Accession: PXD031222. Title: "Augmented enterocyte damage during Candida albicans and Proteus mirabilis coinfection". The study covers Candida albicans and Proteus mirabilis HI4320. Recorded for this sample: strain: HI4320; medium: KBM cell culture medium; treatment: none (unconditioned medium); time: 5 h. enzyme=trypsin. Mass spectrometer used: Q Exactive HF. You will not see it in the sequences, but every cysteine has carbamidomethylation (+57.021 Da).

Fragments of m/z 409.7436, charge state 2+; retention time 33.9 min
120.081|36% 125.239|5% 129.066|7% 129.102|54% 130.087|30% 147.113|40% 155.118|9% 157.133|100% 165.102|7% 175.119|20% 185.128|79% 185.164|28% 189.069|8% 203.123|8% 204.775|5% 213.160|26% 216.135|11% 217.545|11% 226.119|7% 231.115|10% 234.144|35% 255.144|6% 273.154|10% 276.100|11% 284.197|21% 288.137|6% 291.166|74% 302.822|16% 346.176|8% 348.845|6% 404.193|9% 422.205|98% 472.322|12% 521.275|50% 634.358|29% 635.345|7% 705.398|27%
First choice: IAIVMGSK
Confidence: firm, 99%
Mods: none
Formula: C36H67N9O10S
Theoretical neutral mass: 817.4732 Da
Precursor mass error: -0.6 ppm
Matched intensity: 83%
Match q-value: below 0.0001
Source protein: N5-carboxyaminoimidazole ribonucleotide mutase (purE, B4F1M9)
Protein positions: 14-21
Peak annotations: 129.102 -> y1-H2O, 130.087 -> y1-NH3, 147.113 -> y1, 157.133 -> a2, 185.128 -> b2, 185.164 -> internal IV-CO, 189.069 -> internal MG, 203.123 -> internal VM-CO, 213.160 -> internal IV, 216.135 -> y2-H2O, 231.115 -> internal VM, 234.144 -> y2, 273.154 -> y3-H2O, 276.100 -> internal MGS, 284.197 -> internal AIV, 288.137 -> internal VMG, 291.166 -> y3, 404.193 -> y4-H2O, 422.205 -> y4, 521.275 -> y5, 634.358 -> y6, 705.398 -> y7